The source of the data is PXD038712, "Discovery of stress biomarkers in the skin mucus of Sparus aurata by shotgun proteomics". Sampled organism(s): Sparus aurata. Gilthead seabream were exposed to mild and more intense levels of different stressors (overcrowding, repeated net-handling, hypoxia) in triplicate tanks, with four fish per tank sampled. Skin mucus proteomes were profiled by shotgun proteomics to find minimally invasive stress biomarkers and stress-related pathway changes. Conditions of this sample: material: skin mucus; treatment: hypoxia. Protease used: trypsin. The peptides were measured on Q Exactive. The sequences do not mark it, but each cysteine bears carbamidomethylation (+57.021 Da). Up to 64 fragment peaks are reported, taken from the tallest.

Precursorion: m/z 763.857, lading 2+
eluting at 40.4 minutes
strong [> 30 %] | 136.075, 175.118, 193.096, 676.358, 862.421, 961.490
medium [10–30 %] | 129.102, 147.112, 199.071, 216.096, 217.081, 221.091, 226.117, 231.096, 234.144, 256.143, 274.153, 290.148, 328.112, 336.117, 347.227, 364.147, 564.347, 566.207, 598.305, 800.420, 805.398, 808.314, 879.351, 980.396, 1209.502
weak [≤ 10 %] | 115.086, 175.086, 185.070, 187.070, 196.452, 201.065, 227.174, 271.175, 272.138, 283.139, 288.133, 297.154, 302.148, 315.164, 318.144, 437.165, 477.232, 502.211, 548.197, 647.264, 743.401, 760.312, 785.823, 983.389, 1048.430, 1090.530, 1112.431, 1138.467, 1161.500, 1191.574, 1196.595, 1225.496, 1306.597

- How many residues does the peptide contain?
  It contains 15 residues.

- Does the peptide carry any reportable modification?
  No, none to report.

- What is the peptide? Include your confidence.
  GYDTEVGEGGSQLSK
Confidence in the match: 0.90
Next best: none found

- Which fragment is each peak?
  y9+ = 862.421; y10+ = 961.490; Imm-Y = 136.075; a2+ = 193.096; y7+ = 676.358; b2+ = 221.091; y1-H2O+ = 129.102; internal-TE = 231.096; y2+ = 234.144; b3+ = 336.117; internal-DT = 217.081; y8+ = 805.398; internal-SQ = 216.096; y1+ = 147.112; b5+ = 566.207; internal-DT-H2O = 199.071; y3+ = 347.227; b5-H2O+ = 548.197; y11+ = 1090.530; b4+ = 437.165; b6-H2O+ = 647.264; y13+ = 1306.597; y12+ = 1191.574; internal-GE = 187.070

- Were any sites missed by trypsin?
  The peptide contains none.

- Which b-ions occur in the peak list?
  b2, b3, b4 and b5.

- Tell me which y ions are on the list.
  y1, y2, y3, y7, y8, y9, y10, y11, y12 and y13.

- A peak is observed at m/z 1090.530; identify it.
  The signal at m/z 1090.530 corresponds to y11+, namely the last 11 residues (EVGEGGSQLSK), charge 1+.